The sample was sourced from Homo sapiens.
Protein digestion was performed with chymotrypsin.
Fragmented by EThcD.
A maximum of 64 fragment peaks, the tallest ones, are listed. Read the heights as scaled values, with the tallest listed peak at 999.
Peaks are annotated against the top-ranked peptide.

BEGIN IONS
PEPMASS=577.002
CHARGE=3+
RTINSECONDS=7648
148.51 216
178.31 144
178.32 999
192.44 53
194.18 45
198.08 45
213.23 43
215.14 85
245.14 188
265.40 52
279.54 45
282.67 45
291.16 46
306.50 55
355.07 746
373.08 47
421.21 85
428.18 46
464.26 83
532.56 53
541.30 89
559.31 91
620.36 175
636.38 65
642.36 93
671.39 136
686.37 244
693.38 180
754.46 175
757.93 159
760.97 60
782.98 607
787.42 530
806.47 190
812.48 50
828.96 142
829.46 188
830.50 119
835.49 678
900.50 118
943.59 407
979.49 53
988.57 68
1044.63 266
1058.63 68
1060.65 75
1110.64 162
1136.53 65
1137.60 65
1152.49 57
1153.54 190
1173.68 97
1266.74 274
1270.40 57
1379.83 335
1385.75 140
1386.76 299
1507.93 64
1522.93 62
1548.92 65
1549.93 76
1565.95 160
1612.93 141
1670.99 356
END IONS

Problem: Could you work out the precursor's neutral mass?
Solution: It comes to 1727.984 Da, via (m/z − 1.00728) × 3.

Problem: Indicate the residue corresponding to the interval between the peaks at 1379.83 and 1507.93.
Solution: Measured gap 128.10 versus residue mass 128.09: a match to lysine (K).

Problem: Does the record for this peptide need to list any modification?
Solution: Nope.

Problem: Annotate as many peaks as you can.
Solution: 215.14 (b2); 464.26 (z4); 620.36 (z5); 636.38 (y5); 686.37 (c6); 693.38 (z12^2+); 754.46 (c13^2+); 757.93 (y13^2+); 782.98 (c14^2+); 787.42 (c7); 806.47 (z14^2+); 830.50 (z7); 900.50 (c8); 943.59 (z8); 1044.63 (z9); 1060.65 (y9); 1110.64 (c10); 1173.68 (z10); 1266.74 (c11); 1379.83 (c12); 1385.75 (z12); 1386.76 (z12+H); 1507.93 (c13); 1612.93 (z14+H)

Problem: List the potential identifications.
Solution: TLIDPETLLPRLKGY (0.99)

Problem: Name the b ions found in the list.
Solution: b2.